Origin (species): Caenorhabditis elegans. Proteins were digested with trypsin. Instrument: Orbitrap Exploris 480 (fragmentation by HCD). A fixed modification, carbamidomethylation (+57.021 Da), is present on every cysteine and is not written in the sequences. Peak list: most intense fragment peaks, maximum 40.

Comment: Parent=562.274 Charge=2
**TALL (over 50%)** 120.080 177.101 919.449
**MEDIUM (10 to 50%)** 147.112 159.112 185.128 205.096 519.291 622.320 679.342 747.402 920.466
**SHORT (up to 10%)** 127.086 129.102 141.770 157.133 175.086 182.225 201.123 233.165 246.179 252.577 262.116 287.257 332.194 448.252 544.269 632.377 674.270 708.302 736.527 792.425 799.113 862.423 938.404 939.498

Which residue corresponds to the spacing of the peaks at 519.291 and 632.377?
gap=113.086; residue=leucine or isoleucine (L/I); residue mass=113.084

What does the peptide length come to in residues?
It contains 10 residues.

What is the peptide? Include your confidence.
GFGDDIAW(ox)VK, 0.90

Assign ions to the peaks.
y1 +K 147.112
y2 +V 246.179
y3 +W(ox) 448.252
y4 +A 519.291
y5 +I 632.377
y6 +D 747.402
y7 +D 862.423
y8 +G 919.449
b2 +GF 205.096
b3 +G 262.116
y1-18 129.102
a2 177.101
int. IA-28 157.133
int. IA 185.128
F immonium 120.080

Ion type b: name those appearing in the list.
b2 and b3.

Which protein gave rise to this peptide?
Thioredoxin domain-containing protein (txdc-12.1, Q9NA78), residues 32 to 41.